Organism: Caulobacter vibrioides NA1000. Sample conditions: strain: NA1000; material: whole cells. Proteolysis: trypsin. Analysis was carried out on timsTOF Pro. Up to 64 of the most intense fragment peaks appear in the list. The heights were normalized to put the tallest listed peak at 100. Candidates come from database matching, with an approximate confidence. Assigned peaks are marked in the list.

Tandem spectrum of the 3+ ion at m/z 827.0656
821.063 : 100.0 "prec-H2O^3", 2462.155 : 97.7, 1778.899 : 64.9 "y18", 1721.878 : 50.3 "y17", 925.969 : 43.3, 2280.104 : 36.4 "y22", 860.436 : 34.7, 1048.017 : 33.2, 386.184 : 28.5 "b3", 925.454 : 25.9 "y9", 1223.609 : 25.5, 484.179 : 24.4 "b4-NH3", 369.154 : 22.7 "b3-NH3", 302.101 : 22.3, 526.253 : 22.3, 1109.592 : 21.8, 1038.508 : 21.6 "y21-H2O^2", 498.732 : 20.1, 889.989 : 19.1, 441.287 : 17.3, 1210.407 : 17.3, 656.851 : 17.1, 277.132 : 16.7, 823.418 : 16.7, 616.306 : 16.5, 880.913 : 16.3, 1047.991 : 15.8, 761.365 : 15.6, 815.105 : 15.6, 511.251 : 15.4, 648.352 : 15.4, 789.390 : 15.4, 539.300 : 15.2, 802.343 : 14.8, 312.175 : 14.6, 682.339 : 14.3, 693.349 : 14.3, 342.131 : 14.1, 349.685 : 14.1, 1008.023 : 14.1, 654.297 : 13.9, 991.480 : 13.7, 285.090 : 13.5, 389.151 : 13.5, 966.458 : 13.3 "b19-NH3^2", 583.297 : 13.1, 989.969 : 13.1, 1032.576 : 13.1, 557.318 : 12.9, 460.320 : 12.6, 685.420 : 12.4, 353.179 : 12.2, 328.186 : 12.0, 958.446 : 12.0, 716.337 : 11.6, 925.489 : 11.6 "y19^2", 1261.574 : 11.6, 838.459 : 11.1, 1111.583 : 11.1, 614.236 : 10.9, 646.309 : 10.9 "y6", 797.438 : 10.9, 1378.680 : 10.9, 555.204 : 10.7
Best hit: QAWDEAGLEAALDLAHAADVEGAR
Estimated probability: 90%
PTMs: none
Elemental formula: C106H163N31O38
Precursor error: -1.0 ppm
Share of listed intensity explained: 31%
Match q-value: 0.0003
Species: Caulobacter vibrioides
Neutral mass: 2478.175 Da
Stretches of unproven order: Q1-A2, D4-E5, L8-A15, H16-A18, D19-R24